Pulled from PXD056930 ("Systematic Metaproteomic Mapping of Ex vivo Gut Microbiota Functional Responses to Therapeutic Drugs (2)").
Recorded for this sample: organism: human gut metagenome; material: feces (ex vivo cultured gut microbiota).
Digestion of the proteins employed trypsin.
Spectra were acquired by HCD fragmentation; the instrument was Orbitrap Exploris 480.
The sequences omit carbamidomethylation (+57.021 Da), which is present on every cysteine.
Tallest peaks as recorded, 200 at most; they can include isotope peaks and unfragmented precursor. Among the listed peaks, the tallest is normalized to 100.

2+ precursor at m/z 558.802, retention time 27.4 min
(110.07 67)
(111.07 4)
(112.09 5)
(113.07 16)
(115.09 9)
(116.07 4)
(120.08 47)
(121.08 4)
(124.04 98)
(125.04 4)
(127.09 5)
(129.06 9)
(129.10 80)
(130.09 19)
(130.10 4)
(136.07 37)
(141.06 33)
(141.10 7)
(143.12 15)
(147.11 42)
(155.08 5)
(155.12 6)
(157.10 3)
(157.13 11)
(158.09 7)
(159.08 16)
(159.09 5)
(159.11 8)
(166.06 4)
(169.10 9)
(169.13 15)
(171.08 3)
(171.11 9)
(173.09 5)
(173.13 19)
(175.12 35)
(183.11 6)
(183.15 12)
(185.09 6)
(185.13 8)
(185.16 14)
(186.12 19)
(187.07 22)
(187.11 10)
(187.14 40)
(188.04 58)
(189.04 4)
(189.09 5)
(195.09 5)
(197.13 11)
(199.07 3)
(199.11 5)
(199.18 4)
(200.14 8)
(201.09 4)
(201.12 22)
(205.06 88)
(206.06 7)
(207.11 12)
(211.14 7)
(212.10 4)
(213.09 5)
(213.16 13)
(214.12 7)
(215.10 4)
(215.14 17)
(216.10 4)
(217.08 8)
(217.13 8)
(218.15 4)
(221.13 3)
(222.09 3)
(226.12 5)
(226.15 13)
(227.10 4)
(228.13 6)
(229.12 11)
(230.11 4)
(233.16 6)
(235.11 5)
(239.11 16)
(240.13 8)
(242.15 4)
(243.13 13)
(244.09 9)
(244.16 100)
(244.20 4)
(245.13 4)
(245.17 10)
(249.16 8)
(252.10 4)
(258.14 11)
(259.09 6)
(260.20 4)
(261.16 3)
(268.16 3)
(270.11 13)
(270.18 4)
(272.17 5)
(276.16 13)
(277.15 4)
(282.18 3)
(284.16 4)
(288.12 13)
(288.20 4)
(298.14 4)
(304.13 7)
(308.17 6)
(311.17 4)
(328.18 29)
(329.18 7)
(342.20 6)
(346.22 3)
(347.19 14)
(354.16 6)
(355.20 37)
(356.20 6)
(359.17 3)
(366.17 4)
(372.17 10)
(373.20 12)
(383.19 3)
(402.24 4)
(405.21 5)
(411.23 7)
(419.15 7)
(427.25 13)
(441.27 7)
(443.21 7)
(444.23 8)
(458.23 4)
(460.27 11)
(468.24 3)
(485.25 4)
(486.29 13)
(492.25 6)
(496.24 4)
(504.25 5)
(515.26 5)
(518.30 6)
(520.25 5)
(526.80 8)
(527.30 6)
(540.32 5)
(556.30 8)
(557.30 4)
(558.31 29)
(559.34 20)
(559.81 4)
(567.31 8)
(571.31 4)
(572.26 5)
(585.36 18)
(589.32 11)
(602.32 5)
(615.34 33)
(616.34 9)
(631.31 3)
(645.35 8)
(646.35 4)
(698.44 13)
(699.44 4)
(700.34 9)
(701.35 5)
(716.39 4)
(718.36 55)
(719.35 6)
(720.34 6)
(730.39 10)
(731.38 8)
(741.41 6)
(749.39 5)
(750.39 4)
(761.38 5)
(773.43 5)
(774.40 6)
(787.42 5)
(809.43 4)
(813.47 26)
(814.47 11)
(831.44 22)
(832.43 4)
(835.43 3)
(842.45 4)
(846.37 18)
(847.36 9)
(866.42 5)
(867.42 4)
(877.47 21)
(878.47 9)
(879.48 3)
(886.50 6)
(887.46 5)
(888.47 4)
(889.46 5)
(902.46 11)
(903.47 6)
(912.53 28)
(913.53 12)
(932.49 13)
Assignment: GM[+15.9949]VDIVIEPK
Posterior probability: 99%
Mods: oxidation on M2; Elemental formula: C49H85N11O16S; Share of listed intensity explained: 28%; Bond coverage: 8 of 9; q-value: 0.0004
Interpreted peaks:
244.16  y2
205.06  b2
129.10  y1-H2O
147.11  y1
355.20  y3-H2O
141.06  b2-CH4SO
328.18  VDI internal
912.53  y8
813.47  y7
130.09  y1-NH3
585.36  y5
698.44  y6
427.25  VDIV internal
226.15  y2-H2O
486.29  y4
913.53  y8 M+1
373.20  y3
814.47  y7 M+1
245.17  y2 M+1
240.13  b3-CH4SO
567.31  b6-CH4SO
304.13  b3
419.15  b4
206.06  b2 M+1
356.20  y3-H2O M+1
342.20  VIE internal
130.10  y1-H2O M+1
699.44  y6 M+1
631.31  b6
468.24  b5-CH4SO